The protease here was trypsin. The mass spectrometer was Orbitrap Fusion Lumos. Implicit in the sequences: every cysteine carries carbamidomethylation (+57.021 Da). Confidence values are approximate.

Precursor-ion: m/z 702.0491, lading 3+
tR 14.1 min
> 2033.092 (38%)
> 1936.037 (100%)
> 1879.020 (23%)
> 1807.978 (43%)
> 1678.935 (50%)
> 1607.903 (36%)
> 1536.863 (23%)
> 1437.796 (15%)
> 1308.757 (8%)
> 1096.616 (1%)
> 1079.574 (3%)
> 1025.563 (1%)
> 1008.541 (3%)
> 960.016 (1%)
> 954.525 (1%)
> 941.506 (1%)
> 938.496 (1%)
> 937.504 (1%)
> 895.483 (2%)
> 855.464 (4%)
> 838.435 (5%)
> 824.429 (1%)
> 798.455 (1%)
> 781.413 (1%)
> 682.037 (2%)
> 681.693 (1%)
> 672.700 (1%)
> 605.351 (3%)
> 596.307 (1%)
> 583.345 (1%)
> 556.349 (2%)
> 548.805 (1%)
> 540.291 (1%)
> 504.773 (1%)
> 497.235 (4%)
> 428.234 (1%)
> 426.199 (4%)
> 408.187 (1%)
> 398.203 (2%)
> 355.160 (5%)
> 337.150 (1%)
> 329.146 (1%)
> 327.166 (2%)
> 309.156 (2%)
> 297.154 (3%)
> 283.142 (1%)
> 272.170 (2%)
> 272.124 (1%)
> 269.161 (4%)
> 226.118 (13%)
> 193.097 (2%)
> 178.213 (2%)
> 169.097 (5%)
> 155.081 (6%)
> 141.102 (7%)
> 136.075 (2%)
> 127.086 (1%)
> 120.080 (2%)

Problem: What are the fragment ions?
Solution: 272.170 [y2 +PR] | 855.464 [y7] | 428.234 [y7^2] | 954.525 [y8 +V] | 1025.563 [y9 +A] | 1096.616 [y10 +A] | 548.805 [y10^2] | 605.351 [y11^2 +L] | 1308.757 [y12 +V] | 1437.796 [y13 +E] | 1536.863 [y14 +V] | 1607.903 [y15 +A] | 1678.935 [y16 +A] | 1807.978 [y17 +E] | 1879.020 [y18 +A] | 1936.037 [y19 +G] | 2033.092 [y20 +P] | 169.097 [b2 +AP] | 226.118 [b3 +G] | 297.154 [b4 +A] | 426.199 [b5 +E] | 497.235 [b6 +A] | 1008.541 [b11] | 1079.574 [b12 +A] | 781.413 [y6-NH3] | 838.435 [y7-NH3] | 937.504 [y8-NH3] | 504.773 [y9-NH3^2] | 540.291 [y10-NH3^2] | 895.483 [y17-H2O^2] | 960.016 [y19-NH3^2] | 408.187 [b5-H2O] | 141.102 [a2] | 269.161 [a4] | 398.203 [a5] | 127.086 [int. PG-CO] | 155.081 [int. PG] | 272.124 [int. AEA] | 329.146 [int. GAEA] | 355.160 [int. PGAE]

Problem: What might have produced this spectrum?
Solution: APGAEAAVEVLAAVGPCLRPR
Conf.: 0.99
Competing matches: -

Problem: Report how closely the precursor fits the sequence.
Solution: Calculated m/z 702.0492 implies an error of -0.2 ppm.

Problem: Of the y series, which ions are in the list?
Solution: y2, y7, y8, y9, y10, y11, y12, y13, y14, y15, y16, y17, y18, y19 and y20.